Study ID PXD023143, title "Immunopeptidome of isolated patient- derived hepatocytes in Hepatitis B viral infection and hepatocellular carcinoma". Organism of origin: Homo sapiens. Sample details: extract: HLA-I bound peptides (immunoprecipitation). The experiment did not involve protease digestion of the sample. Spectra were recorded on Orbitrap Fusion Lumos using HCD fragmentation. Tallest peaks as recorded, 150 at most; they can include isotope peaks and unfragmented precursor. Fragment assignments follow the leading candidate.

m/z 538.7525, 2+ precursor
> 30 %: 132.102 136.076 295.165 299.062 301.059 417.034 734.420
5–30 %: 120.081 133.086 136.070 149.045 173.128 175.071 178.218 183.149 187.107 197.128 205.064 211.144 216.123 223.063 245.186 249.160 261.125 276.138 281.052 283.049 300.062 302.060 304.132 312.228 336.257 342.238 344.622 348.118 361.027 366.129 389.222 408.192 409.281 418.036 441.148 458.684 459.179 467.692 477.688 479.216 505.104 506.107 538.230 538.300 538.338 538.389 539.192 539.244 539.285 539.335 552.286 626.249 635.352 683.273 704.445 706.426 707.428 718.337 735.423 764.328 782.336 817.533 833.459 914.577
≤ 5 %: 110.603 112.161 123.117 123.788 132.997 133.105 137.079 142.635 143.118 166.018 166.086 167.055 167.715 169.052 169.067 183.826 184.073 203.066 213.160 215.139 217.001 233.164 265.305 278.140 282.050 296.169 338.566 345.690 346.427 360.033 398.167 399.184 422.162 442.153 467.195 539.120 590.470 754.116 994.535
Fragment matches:
- 132.102: y1 +I
- 295.165: y2 +Y
- 203.066: b2 +DS
- 366.129: b3 +Y
- 479.216: b4 +L
- 626.249: b5 +M[+15.9949]
- 683.273: b6 +G
- 782.336: b7 +V
- 348.118: b3-H2O
- 718.337: b7-CH4SO
- 764.328: b7-H2O
- 175.071: a2
- 304.132: int M[+15.9949]GV
- 467.195: int M[+15.9949]GVY
- 136.076: imm. Y
- 133.105: y1 13C
- 137.079: imm. Y 13C
- 296.169: y2 13C
Candidates, best first:
1. DSYLM[+15.9949]GVYI 99%
Elemental formula: C49H73N9O16S | Precursor mass error: +0.8 ppm | Intensity explained: 26% | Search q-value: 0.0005 | From protein: E3 ubiquitin-protein ligase listerin (LTN1, O94822)